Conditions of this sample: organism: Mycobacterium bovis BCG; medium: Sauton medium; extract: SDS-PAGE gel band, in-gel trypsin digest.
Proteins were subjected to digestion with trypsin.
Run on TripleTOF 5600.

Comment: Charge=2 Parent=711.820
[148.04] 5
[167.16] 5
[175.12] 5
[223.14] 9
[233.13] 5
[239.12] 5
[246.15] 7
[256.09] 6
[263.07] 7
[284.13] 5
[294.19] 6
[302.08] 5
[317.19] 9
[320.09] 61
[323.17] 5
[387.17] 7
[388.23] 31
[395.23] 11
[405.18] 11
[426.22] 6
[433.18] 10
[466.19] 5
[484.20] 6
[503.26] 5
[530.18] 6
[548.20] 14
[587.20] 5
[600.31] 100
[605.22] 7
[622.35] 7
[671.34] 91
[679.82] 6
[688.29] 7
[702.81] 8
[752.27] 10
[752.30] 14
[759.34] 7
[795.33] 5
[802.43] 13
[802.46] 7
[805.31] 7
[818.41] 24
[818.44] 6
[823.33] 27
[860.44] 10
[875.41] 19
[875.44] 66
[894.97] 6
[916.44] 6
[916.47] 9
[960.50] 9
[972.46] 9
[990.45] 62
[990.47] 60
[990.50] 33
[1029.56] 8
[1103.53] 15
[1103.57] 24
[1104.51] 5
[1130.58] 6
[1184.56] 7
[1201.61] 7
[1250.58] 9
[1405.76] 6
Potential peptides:
1) GDM[Oxidation]IN[Deamidated]GFAPDAAAR, probability 99%
Modified residues: oxidation on M3 and deamidation on N5; Explained intensity: 66%; Cleavages seen: 12 of 13; Measured neutral mass: 1421.625 Da; Order not shown by the fragments: G1-D2
Peak identities:
* 175.12 = y1
* 246.15 = y2
* 317.19 = y3
* 388.23 = y4
* 503.26 = y5
* 600.31 = y6
* 671.34 = y7
* 818.41 = y8
* 875.44 = y9
* 990.47 = y10
* 1103.53 = y11
* 1250.58 = y12
* 320.09 = b3
* 433.18 = b4
* 548.20 = b5
* 605.22 = b6
* 752.30 = b7
* 823.33 = b8
* 972.46 = y10-H2O
* 256.09 = b3-CH4SO
* 302.08 = b3-H2O
* 484.20 = b5-CH4SO
* 530.18 = b5-H2O
* 587.20 = b6-H2O
* 688.29 = b7-CH4SO
* 759.34 = b8-CH4SO
* 805.31 = b8-H2O
* 405.18 = a4
* 795.33 = a8
* 679.82 = p-CH4SO²⁺
* 702.81 = p-H2O²⁺
* 263.07 = int. DM[Oxidation]